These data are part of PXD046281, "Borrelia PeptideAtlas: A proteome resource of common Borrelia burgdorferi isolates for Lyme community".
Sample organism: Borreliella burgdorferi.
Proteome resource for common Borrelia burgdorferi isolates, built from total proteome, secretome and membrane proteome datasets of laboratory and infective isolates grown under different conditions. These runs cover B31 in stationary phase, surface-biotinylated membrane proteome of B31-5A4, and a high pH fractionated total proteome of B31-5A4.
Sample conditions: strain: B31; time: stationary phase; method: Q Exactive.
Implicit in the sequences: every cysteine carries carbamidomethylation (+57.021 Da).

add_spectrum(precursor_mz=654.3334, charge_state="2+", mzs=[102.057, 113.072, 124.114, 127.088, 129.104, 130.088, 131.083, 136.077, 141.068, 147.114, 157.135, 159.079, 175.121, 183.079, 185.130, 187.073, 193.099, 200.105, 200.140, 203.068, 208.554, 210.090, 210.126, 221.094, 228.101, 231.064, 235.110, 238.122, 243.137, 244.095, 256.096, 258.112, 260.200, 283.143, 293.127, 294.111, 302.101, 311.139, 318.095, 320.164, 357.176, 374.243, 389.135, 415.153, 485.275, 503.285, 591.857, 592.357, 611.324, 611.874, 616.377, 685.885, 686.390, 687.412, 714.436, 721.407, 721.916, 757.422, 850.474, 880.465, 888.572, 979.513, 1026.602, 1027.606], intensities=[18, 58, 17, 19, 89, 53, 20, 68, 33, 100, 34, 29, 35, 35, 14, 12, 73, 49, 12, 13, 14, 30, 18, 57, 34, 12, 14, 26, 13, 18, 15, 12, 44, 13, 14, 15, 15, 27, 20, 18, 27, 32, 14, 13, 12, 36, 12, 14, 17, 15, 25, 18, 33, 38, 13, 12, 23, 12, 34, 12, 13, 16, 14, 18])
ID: (+42.01)-NTATFN(+0.98)LENIK (0.95)
Modified residues: acetylation on the N-terminus and deamidation on N6 | Calculated monoisotopic mass: 1306.6405 Da | Error: +9.0 ppm | Order not fixed by the main ion series: N1-T2, T4-N6
Interpreted peaks: y1 at 147.114; y2 at 260.200; y3 at 374.243; y4 at 503.285; y5 at 616.377; y8 at 979.513; b2 at 258.112; y1-H2O at 129.104; y1-NH3 at 130.088; y4-H2O at 485.275; b3-H2O at 311.139; ATF internal at 320.164; LEN internal at 357.176; immonium E at 102.057